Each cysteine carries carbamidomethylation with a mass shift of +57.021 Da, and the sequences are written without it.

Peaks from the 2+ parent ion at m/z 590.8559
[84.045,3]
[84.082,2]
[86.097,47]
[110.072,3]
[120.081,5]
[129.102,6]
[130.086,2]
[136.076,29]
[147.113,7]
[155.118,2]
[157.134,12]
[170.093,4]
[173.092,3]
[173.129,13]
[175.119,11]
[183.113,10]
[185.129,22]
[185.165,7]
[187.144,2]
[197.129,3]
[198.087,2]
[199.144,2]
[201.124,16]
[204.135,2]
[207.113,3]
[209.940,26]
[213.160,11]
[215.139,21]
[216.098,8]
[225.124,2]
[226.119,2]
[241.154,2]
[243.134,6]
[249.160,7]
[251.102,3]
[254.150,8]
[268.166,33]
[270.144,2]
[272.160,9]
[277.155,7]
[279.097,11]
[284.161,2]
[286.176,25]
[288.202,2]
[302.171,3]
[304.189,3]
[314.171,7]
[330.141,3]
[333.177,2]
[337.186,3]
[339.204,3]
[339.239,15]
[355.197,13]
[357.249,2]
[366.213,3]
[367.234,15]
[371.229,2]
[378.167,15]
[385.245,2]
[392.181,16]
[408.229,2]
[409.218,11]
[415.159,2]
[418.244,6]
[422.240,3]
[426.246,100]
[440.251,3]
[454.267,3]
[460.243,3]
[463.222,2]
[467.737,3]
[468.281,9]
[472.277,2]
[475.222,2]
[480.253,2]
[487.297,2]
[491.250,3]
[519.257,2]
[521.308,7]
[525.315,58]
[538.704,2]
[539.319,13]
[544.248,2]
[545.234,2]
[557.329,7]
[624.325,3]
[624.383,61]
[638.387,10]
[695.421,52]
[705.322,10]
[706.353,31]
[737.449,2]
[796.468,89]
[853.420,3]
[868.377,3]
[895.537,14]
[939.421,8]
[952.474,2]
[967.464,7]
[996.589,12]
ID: LATVTAVVPPGR [99%]
Elemental formula: C53H93N15O15
Explained intensity: 63%
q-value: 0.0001
Species: Synechocystis sp.
Stretches of unproven order: L1-A2, P9-G11
Assigned peaks:
426.25  y4
796.47  y8
624.38  y6
525.32  y5
695.42  y7
86.10  L/I immonium
268.17  b3-H2O
286.18  b3
185.13  b2
201.12  internal TV
367.23  b4-H2O
895.54  y9
539.32  b6-H2O
173.13  internal TV-CO
996.59  y10
157.13  a2
409.22  y4-NH3
175.12  y1
638.39  b7-H2O
183.11  internal TV-H2O
468.28  b5-H2O
272.16  internal ATV
254.15  internal ATV-H2O
557.33  b6
197.13  internal VP
173.09  internal AT
302.17  internal TVT
284.16  internal TVT-H2O
371.23  internal VTAV
385.25  b4
357.25  a4
199.14  internal VV
Looks chimeric with: EIAYGEWEGK (2+), giving y1 147.11, y2 204.14, b2 243.13, b3 314.17, y3 333.18, y4 519.26, y6 705.32, y8 939.42

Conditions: Species sampled: Synechocystis sp. PCC 6803 substr. GT-I. Sample details: strain: PCC 6803 substrain GT-I; material: cells; medium: BG-11; setting: turbidostat photobioreactor, artificial day-night light regime, 7% CO2. Digested with trypsin. Instrument: Q Exactive HF; fragmentation: HCD.